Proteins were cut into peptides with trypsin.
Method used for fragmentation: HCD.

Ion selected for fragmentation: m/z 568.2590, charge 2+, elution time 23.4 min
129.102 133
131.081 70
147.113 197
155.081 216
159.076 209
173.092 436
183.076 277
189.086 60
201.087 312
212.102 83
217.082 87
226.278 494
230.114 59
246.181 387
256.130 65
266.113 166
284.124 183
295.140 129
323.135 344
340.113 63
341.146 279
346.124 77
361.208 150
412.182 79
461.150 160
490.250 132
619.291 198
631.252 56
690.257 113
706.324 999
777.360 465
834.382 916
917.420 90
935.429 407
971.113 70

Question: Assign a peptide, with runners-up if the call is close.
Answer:
  EATGASEEDVK [0.99]

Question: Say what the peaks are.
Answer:
- 129.10: y1-H2O
- 131.08: internal-TG-CO
- 147.11: y1
- 159.08: internal-TG
- 173.09: a2
- 183.08: b2-H2O
- 189.09: internal-SE-CO
- 201.09: b2
- 212.10: internal-ATG-H2O
- 217.08: internal-SE
- 230.11: internal-ATG
- 246.18: y2
- 284.12: b3-H2O
- 341.15: b4-H2O
- 346.12: internal-SEE
- 361.21: y3
- 412.18: b5-H2O
- 461.15: internal-SEED
- 490.25: y4
- 619.29: y5
- 706.32: y6
- 777.36: y7
- 834.38: y8
- 917.42: y9-H2O
- 935.43: y9

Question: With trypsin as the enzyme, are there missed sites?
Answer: No.

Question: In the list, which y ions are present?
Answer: y1, y2, y3, y4, y5, y6, y7, y8 and y9.

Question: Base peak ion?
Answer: The ion at m/z 706.324 is y6, corresponding to the last 6 residues (SEEDVK), charge 1+.

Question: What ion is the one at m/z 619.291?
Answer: The peak at m/z 619.291 is the ion y5, which here means the last 5 residues (EEDVK), charge 1+.